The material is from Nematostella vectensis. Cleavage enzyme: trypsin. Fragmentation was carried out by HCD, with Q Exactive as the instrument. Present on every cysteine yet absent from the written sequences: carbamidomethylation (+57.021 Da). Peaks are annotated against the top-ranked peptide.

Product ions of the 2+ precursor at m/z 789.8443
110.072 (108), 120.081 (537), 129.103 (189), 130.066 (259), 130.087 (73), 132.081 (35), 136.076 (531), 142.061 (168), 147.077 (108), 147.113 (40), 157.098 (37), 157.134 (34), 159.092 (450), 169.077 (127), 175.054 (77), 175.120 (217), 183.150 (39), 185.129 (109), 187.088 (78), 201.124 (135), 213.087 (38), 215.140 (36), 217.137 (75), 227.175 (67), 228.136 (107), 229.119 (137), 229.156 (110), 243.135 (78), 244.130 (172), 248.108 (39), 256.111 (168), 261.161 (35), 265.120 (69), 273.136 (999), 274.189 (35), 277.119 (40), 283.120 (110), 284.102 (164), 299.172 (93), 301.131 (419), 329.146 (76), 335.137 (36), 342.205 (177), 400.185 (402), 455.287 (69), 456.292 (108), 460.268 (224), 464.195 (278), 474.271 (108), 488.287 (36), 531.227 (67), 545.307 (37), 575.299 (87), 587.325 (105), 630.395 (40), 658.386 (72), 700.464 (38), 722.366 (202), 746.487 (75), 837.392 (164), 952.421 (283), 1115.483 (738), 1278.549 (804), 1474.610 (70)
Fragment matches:
120.081	Imm-F
136.076	Imm-Y
159.092	Imm-W
175.120	y(1)
273.136	a(2)
274.189	y(2)
283.120	b(2)-H2O
284.102	b(2)-NH3
301.131	b(2)
460.268	y(3)
464.195	b(3)
575.299	y(4)
722.366	y(5)
837.392	y(6)
952.421	y(7)
1115.483	y(8)
1278.549	y(9)
Ranked matches:
* NWYYDDFDWVR, probability 99%
Modified residues: none
Molecular formula: C76H91N17O21
Monoisotopic mass: 1577.6575 Da
Bonds covered: 9 of 10
Source protein: MAM and LDL-receptor class A domain-containing protein (NEMVEDRAFT_v1g239043, A7RL31)
Residues: 3469-3479
Species: Nematostella vectensis
Peptide ends: one end was not made by the enzyme